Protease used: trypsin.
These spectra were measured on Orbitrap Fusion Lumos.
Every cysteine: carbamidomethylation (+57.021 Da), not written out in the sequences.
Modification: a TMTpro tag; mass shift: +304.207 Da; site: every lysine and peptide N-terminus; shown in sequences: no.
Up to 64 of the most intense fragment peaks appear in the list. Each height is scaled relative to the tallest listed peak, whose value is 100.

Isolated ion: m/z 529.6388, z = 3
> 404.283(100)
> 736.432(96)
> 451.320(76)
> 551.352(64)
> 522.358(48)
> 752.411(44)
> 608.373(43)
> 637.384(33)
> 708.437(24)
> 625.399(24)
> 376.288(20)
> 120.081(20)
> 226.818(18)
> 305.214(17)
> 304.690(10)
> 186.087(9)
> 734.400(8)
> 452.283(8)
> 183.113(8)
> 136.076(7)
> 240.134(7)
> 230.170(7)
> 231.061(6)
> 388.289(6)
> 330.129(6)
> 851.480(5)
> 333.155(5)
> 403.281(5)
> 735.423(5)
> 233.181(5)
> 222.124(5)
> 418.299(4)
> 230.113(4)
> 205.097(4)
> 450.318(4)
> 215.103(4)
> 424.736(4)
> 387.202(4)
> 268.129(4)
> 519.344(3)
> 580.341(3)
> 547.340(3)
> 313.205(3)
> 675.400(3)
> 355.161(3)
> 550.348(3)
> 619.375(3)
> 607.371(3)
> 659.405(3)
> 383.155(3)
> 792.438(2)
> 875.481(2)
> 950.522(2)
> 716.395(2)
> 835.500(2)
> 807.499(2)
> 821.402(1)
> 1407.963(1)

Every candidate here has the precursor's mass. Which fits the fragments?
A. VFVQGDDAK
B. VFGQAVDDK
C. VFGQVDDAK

Best fit: C

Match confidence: very strong
What each peak is: y1 = 451.320 | y2 = 522.358 | y3 = 637.384 | y4 = 752.411 | y5 = 851.480 | b1 = 404.283 | b2 = 551.352 | b3 = 608.373 | b4 = 736.432 | b5 = 835.500 | b6 = 950.522 | y3-H2O = 619.375 | y4-H2O = 734.400 | a1 = 376.288 | a4 = 708.437 | int(GQ) = 186.087 | int(FG) = 205.097 | int(VD) = 215.103 | int(DD) = 231.061 | int(VDD) = 330.129 | int(FGQ) = 333.155 | immonium F = 120.081 | whole tag = 305.214